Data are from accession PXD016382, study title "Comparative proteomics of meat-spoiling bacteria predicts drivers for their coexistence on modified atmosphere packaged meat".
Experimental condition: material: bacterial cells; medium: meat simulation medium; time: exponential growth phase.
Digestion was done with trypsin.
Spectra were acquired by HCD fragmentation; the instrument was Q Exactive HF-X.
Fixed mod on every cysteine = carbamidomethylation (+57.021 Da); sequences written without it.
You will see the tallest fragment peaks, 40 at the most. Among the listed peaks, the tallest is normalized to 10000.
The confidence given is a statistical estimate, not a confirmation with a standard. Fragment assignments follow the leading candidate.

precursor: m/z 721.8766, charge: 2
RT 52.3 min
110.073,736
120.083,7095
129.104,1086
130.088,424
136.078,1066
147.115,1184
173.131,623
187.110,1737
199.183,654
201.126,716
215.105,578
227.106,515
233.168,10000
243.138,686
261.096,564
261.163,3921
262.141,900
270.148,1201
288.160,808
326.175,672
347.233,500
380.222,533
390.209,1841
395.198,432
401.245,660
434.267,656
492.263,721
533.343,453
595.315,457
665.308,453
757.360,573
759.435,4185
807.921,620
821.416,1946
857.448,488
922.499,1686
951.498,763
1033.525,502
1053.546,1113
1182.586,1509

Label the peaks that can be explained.
y1 +K 147.115; y3 +VT 347.233; y4 +S 434.267; y7 +PEV 759.435; y7²⁺ 380.222; y8 +Y 922.499; y9 +M 1053.546; y10 +E 1182.586; b2 +FL 261.163; b3 +E 390.209; y1-H2O 129.104; y1-NH3 130.088; a2 233.168; internal VT-CO 173.131; internal VS 187.110; internal VT 201.126; internal PE 227.106; internal LE 243.138; internal EM 261.096; internal SVT-H2O 270.148; internal SVT 288.160; internal PEV 326.175; F immonium 120.083; Y immonium 136.078

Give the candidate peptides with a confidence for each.
FLEMYPEVSVTK
Probability: 0.99